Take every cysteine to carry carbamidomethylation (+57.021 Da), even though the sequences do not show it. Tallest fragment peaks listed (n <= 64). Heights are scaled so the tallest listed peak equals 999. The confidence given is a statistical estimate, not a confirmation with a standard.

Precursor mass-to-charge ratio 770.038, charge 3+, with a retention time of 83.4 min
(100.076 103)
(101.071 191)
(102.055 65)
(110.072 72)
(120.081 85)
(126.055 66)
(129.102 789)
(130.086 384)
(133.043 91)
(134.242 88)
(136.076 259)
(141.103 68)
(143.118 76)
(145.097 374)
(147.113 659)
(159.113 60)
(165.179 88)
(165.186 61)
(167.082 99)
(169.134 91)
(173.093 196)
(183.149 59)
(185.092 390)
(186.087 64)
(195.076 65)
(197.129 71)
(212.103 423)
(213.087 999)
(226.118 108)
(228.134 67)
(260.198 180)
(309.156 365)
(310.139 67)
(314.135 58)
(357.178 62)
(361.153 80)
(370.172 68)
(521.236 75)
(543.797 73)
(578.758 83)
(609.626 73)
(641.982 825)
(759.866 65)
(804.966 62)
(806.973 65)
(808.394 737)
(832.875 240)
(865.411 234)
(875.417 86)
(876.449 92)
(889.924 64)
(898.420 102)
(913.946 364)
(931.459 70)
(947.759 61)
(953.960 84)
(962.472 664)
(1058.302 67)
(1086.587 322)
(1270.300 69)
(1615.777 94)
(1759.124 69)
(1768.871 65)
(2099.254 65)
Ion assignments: 101.07 immonium Q, 129.10 y(1)-H2O, 130.09 y(1)-NH3, 133.04 immonium C(cam), 145.10 a(2), 147.11 y(1), 173.09 b(2), 260.20 y(2), 309.16 internal PPN, 310.14 internal PDP, 314.14 internal TPD, 370.17 internal PSGQ, 521.24 internal PDPPN, 543.80 y(8)^2+, 759.87 y(12)^2+, 808.39 y(13)^2+, 865.41 y(14)^2+, 876.45 y(6), 913.95 y(15)^2+, 953.96 y(16)-NH3^2+, 962.47 y(16)^2+, 1086.59 y(8), 1615.78 y(13)
Leading candidate: ATPDPPNPSGQCPICRWNLK
Certainty: 99%
Alternatives: none
Monoisotopic mass: 2307.0889 Da; Protein: Large ribosomal subunit protein mL66 (Mrps18a, Q99N85); Protein positions: 59-78; Order not fixed by the main ion series: A1-T2, P3-D4, S9-C12, P13-I14, C15-N18

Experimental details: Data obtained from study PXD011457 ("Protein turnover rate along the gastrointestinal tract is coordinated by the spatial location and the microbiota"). Species of origin: Mus musculus. Proteins were proteolysed with trypsin. Which fragmentation method? HCD.